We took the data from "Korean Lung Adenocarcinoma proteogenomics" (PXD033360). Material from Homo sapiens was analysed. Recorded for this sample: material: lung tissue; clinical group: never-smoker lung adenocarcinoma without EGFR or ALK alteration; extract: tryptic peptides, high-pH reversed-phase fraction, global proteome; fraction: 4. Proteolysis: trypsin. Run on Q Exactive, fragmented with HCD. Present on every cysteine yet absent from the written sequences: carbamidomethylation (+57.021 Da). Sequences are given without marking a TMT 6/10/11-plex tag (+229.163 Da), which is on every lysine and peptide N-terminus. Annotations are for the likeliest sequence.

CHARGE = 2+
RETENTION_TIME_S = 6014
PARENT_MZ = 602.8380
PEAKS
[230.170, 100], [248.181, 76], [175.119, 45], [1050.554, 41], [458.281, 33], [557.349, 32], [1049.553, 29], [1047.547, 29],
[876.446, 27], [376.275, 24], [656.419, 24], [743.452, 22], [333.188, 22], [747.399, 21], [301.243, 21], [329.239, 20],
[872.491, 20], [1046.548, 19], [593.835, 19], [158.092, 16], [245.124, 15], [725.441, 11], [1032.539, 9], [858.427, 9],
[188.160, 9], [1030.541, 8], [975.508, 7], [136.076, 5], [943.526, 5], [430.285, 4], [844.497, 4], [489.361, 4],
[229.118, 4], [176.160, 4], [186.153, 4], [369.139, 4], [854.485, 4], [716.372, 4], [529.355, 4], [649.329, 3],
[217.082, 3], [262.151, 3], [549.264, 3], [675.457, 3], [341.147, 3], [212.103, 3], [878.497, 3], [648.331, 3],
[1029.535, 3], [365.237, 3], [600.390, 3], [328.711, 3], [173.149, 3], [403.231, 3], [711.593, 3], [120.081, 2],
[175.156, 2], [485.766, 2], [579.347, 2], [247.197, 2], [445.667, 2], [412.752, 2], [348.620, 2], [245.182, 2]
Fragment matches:
175.119 y1 +R
262.151 y2 +S
333.188 y3 +A
549.264 y5 +SE
648.331 y6 +V
747.399 y7 +V
876.446 y8 +E
329.239 b1 +V
458.281 b2 +E
557.349 b3 +V
656.419 b4 +V
743.452 b5 +S
872.491 b6 +E
943.526 b7 +A
158.092 y1-17
245.124 y2-17
858.427 y8-18
725.441 b5-18
854.485 b6-18
301.243 a1
430.285 a2
529.355 a3
844.497 a6
593.835 p-18(2+)
217.082 internal-SE
229.118 internal-EV
230.170 cleaved tag
Potential peptides:
#1 VEVVSEASR - 0.99
PTMs: only the fixed ones; Precursor error: -3.9 ppm; Matched intensity: 60%; Species: Homo sapiens; Precursor neutral mass: 1203.661 Da; Stretches of unproven order: none